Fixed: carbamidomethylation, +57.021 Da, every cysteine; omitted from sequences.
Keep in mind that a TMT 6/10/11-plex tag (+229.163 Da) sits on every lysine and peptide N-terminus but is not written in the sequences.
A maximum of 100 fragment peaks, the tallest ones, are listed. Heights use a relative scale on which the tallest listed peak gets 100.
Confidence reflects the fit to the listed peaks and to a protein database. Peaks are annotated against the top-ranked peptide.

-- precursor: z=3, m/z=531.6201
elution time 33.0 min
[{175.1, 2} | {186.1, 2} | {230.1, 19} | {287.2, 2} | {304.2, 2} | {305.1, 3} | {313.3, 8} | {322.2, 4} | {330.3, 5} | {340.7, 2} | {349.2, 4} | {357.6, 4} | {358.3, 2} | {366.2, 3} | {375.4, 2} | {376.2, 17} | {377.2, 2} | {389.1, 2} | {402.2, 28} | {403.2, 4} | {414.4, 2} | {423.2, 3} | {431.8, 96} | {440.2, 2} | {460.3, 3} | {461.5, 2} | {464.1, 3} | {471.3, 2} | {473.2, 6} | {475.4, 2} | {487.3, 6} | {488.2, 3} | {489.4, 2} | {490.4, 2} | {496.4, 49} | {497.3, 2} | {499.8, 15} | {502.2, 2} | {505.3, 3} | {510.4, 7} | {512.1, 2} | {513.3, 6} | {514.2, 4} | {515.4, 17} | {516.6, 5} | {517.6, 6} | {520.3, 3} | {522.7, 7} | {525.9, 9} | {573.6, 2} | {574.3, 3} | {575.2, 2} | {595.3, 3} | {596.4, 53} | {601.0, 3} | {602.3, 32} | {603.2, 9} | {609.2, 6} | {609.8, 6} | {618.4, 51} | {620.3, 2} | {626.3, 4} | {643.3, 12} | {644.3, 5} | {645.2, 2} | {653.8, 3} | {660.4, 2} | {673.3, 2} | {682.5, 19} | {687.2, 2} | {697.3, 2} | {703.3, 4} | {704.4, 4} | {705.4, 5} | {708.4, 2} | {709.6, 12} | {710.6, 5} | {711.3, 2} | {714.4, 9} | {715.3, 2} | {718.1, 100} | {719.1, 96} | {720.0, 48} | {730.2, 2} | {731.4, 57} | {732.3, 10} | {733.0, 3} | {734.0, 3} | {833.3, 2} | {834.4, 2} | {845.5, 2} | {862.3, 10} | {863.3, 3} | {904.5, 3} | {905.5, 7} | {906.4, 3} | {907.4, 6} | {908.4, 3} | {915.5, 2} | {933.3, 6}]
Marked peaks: 376.2 -> y1 +K; 660.4 -> y3 +QR; 496.4 -> y6++ +EMA; 596.4 -> y8++ +AE; 653.8 -> y9++ +D; 287.2 -> b1 +G; 402.2 -> b2 +D; 473.2 -> b3 +A; 602.3 -> b4 +E; 862.3 -> b6 +EM; 933.3 -> b7 +A; 515.4 -> y2-NH3; 643.3 -> y3-NH3; 714.4 -> y4-NH3; 431.8 -> b6++ or y5++; 731.4 -> y4 or b5; 525.9 -> parent-H2O+++; 377.2 -> y1 isotope; 403.2 -> b2 isotope; 603.2 -> b4 isotope; 644.3 -> y3-NH3 isotope; 715.3 -> y4-NH3 isotope; 863.3 -> b6 isotope
Proposed sequence: GDAEEMAQRK
Conf.: 99%
Formula: C60[13C]8H115N17[15N]2O22S
Bond coverage: 7 of 9
Protein's organism: Mus musculus
Measured neutral mass: 1591.838 Da
Residues the ladder does not order: E5-M6, Q8-R9

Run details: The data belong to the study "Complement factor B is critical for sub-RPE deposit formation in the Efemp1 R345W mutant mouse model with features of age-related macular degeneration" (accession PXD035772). Source species: Mus musculus. Proteins were digested with trypsin. Instrument: Orbitrap Fusion Lumos, CID. Fragment masses are of low resolution, good to about 0.5 m/z.